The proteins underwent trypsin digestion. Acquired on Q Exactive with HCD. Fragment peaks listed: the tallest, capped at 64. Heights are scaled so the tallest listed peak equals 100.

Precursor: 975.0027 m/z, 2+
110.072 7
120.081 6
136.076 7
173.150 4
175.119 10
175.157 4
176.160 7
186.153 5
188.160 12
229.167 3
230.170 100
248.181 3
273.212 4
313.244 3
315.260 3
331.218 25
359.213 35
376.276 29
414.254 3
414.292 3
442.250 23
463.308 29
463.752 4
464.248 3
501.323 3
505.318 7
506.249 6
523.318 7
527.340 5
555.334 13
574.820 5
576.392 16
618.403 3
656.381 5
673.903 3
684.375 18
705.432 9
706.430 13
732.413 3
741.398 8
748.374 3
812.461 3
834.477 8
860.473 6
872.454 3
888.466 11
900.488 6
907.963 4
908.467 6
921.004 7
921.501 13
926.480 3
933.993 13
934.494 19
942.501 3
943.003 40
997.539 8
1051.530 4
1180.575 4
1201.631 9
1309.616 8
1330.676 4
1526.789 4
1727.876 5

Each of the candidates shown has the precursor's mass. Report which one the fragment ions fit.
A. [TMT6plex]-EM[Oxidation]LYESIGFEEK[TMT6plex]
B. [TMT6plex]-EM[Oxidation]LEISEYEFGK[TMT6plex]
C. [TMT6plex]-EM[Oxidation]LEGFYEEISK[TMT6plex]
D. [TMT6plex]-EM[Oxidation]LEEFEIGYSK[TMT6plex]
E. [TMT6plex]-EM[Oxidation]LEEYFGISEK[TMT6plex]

C

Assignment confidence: 99%
Peak identities: 230.17 -> intact tag, 943.00 -> precursor-CH4SO^2, 359.21 -> b(1), 376.28 -> y(1), 463.31 -> y(2), 331.22 -> a(1), 442.25 -> b(2)-CH4SO, 684.38 -> b(4)-CH4SO, 576.39 -> y(3), 555.33 -> b(3)-CH4SO, 888.47 -> b(6)-CH4SO, 705.43 -> y(4), 1201.63 -> y(8), 997.54 -> y(6), 741.40 -> b(5)-CH4SO, 1309.62 -> b(9)-CH4SO, 834.48 -> y(5), 136.08 -> Imm-Y, 506.25 -> b(2), 120.08 -> Imm-F, 1180.58 -> b(8)-CH4SO, 1051.53 -> b(7)-CH4SO, 1526.79 -> y(11)-CH4SO, 1330.68 -> y(9), 748.37 -> b(4)